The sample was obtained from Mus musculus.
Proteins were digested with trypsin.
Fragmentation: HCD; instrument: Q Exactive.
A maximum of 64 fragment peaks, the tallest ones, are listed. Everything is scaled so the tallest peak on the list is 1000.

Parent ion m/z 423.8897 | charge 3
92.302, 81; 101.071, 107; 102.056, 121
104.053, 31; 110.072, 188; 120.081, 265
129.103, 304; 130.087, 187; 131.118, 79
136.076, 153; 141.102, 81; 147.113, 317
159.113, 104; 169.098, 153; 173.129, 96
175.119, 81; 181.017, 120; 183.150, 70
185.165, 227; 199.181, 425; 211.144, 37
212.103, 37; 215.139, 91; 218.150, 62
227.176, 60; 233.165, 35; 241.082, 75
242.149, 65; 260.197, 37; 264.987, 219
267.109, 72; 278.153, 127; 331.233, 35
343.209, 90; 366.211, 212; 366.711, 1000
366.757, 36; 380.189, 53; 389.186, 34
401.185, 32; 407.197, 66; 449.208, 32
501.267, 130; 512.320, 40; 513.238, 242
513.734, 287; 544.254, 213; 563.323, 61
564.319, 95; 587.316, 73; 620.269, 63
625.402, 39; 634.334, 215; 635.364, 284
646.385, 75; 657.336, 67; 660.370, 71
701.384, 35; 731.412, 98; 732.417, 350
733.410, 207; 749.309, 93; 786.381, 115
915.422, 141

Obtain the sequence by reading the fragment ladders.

Precursor m/z = 423.8897, charge = 3+, neutral mass = 1268.647 Da.

y ladder from the C-terminus, baseline water + proton = 19.018:
y1 147.113: +128.095 = K
y2 278.153: +131.040 = M
y3 407.197: +129.044 = E
y4 544.254: +137.057 = H
y5 657.336: +113.082 = L/I
y6 786.381: +129.045 = E
y7 915.422: +129.041 = E
Gap between the last y ion and the whole peptide (MH+): 354.23 = a stretch that the mass alone does not identify

These singly charged ions give only part of the sequence: [354.23 Da]EELHEMK. Mass does not tell L from I, so L stands for either.

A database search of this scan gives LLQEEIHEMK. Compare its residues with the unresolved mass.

354.23 = LLQ (calculated 354.227)
Calculated mass 1268.643 Da; observed 1268.647 Da.

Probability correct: 0.99
Fragment matches:
Imm-Q 101.071
Imm-E 102.056
Imm-M 104.053
Imm-H 110.072
y1-H2O 129.103
y1-NH3 130.087
y1 147.113
a2 199.181
b2 227.176
y2 278.153
y3-H2O 389.186
y3 407.197
y7-H2O²⁺ 449.208
y8-H2O²⁺ 513.238
y8-NH3²⁺ 513.734
y4 544.254
y5 657.336
y6 786.381
y7 915.422